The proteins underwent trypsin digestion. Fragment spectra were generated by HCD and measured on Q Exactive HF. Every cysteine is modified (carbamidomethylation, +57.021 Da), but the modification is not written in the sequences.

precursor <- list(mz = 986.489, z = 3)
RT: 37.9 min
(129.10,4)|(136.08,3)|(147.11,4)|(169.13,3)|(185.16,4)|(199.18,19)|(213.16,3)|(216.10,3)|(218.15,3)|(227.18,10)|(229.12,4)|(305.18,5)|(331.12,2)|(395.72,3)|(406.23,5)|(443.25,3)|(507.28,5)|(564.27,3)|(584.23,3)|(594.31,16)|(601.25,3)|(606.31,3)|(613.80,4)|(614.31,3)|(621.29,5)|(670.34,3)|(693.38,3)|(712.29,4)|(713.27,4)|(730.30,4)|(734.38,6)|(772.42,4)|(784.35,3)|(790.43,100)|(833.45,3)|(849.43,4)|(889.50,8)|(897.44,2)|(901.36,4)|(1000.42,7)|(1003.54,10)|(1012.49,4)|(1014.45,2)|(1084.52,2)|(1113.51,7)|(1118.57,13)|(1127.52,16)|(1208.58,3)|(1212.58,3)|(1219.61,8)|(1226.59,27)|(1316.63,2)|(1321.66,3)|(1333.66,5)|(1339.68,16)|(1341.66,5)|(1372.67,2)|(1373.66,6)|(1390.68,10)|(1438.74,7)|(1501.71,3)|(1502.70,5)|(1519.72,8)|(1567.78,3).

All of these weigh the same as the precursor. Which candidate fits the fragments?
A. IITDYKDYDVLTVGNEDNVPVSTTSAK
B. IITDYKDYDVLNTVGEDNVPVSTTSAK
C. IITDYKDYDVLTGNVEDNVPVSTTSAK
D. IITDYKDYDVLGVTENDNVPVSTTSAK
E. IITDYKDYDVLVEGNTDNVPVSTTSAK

Answer: E (IITDYKDYDVLVEGNTDNVPVSTTSAK). Count the b and y ions that match: 24 for A, 24 for B, 24 for C, 24 for D and 29 for E.

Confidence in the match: secure
Fragment annotation: y1+ (147.11) | y2+ (218.15) | y3+ (305.18) | y4+ (406.23) | y5+ (507.28) | y6+ (594.31) | y7+ (693.38) | y8+ (790.43) | y8++ (395.72) | y9+ (889.50) | y10+ (1003.54) | y11+ (1118.57) | y12+ (1219.61) | y13+ (1333.66) | y14+ (1390.68) | y15+ (1519.72) | b2+ (227.18) | b4+ (443.25) | b5+ (606.31) | b7+ (849.43) | b9+ (1127.52) | b9++ (564.27) | b10+ (1226.59) | b10++ (613.80) | b11+ (1339.68) | b11++ (670.34) | b12+ (1438.74) | b13+ (1567.78) | b19++ (1084.52) | y1-H2O+ (129.10) | y8-H2O+ (772.42) | y13-NH3+ (1316.63) | y14-H2O+ (1372.67) | y14-NH3+ (1373.66) | y15-H2O+ (1501.71) | y15-NH3+ (1502.70) | b10-H2O+ (1208.58) | b11-H2O+ (1321.66) | a2+ (199.18) | int. VL-CO (185.16) | int. VL (213.16) | int. NT (216.10) | int. VE (229.12) | int. NTD (331.12) | Imm-Y (136.08)